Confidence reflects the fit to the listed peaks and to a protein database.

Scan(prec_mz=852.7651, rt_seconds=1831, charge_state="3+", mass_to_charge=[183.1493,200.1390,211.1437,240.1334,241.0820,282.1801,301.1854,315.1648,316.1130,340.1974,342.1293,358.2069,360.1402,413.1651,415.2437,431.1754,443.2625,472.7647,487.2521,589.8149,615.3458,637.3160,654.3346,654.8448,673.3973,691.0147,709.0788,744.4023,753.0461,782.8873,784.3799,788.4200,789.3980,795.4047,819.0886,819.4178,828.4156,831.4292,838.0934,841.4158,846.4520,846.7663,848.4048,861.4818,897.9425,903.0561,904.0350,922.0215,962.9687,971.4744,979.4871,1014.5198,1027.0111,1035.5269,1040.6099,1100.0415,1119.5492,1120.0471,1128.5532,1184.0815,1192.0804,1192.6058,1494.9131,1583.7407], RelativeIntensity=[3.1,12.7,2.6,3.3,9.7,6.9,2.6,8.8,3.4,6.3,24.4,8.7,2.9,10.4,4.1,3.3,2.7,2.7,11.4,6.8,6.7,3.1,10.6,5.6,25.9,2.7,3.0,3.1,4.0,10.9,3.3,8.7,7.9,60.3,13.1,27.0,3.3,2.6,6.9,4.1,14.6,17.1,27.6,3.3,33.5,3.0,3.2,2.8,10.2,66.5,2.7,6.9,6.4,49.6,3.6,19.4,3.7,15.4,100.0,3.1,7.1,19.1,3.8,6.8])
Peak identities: y6 (673.3973) | y7 (788.4200) | y8++ (472.7647) | y10++ (589.8149) | y11++ (654.3346) | y13++ (782.8873) | y14++ (848.4048) | y15++ (897.9425) | y16++ (971.4744) | y17++ (1035.5269) | y18++ (1100.0415) | y19++ (1128.5532) | y20++ (1192.6058) | y20+++ (795.4047) | b3 (301.1854) | b4 (358.2069) | b5 (487.2521) | b6 (615.3458) | b8 (861.4818) | y9-NH3 (1014.5198) | y16-NH3++ (962.9687) | y17-NH3++ (1027.0111) | y19-H2O++ (1119.5492) | y19-NH3++ (1120.0471) | y20-NH3++ (1184.0815) | b4-H2O (340.1974) | b7-H2O (744.4023) | p-H2O+++ (846.7663) | int AK (200.1390) | int KGE (315.1648) | int KGEK (443.2625)
Best hit: TAKGEKFVMQEEFSRDGKALER [almost certain, 99%]
PTMs: none | Formula: C110H178N32O36S | Monoisotopic mass: 2555.2802 Da | Error: -2.6 ppm | Matched intensity: 73% | Bonds covered: 13 of 21 | From protein: Protein disulfide-isomerase A3 (PDIA3, P30101) | Species: Homo sapiens | Order not fixed by the main ion series: T1-A2, Q10-E11, F13-S14, G17-R22

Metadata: The sample was obtained from Homo sapiens. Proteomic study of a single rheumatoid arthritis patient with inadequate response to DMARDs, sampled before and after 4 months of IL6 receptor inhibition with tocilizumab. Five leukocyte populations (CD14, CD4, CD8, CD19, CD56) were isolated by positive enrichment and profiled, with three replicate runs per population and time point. The sample: clinical group: rheumatoid arthritis; material: CD14+ monocytes; method: LC-MS/MS Q Exactive. Digestion was done with trypsin. Fragmentation was done with HCD.